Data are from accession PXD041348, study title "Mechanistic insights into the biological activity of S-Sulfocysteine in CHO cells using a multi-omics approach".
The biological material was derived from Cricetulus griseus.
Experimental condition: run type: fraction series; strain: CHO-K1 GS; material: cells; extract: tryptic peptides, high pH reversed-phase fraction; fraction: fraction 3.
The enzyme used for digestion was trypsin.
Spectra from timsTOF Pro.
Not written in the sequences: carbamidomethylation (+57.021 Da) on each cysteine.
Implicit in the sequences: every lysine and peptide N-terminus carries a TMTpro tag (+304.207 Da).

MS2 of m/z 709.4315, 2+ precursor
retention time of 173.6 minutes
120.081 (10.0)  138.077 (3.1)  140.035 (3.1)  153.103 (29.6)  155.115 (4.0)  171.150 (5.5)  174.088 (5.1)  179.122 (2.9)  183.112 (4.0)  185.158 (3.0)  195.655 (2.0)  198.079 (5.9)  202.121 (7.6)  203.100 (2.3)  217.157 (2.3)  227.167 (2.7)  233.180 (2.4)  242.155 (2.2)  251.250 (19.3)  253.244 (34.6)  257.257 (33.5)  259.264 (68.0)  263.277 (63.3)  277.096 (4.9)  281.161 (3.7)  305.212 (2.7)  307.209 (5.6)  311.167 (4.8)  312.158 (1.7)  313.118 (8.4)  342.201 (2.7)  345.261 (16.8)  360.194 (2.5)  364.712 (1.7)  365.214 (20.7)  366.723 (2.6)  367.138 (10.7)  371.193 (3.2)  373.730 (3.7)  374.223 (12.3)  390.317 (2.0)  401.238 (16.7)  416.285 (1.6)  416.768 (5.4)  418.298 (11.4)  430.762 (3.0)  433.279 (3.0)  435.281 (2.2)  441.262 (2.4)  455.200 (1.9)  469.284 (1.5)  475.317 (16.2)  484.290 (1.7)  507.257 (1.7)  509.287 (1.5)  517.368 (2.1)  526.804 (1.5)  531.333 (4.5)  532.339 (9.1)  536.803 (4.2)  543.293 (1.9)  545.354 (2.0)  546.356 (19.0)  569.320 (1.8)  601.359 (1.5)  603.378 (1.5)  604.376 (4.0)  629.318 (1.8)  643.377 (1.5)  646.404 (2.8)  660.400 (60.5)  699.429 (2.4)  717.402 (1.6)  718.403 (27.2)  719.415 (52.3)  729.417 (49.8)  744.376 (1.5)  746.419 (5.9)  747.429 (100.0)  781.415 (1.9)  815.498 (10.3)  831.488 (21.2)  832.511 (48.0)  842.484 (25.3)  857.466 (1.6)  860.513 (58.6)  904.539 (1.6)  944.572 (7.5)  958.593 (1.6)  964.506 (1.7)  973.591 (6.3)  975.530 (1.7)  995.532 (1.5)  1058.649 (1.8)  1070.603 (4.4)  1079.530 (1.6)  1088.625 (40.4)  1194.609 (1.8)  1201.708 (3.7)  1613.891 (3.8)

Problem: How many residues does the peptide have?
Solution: Peptide length = 11 residues.

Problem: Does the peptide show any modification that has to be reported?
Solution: No modification to report.

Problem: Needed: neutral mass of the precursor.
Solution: Neutral mass: 1416.848 Da; formula: (m/z − 1.00728) × 2.

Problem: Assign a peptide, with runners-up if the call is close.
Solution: LGANSLLDLVV
ID confidence: 99%
Not ruled out: nothing close

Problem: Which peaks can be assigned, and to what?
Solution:
217.16 → y2
418.30 → b1
475.32 → b2
546.36 → b3
660.40 → b4
747.43 → b5
860.51 → b6
973.59 → b7
1088.63 → b8
1201.71 → b9
643.38 → b4-NH3
729.42 → b5-H2O
1070.60 → b8-H2O
342.20 → internal LLD
305.21 → whole tag

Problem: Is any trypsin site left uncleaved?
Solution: Zero.

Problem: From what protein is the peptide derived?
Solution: Succinate dehydrogenase [ubiquinone] flavoprotein subunit, mitochondrial (Sdha, A0A3L7I877), residues 452 to 462 (other genes whose proteins hold it: 1).

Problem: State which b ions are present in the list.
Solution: b1, b2, b3, b4, b5, b6, b7, b8 and b9.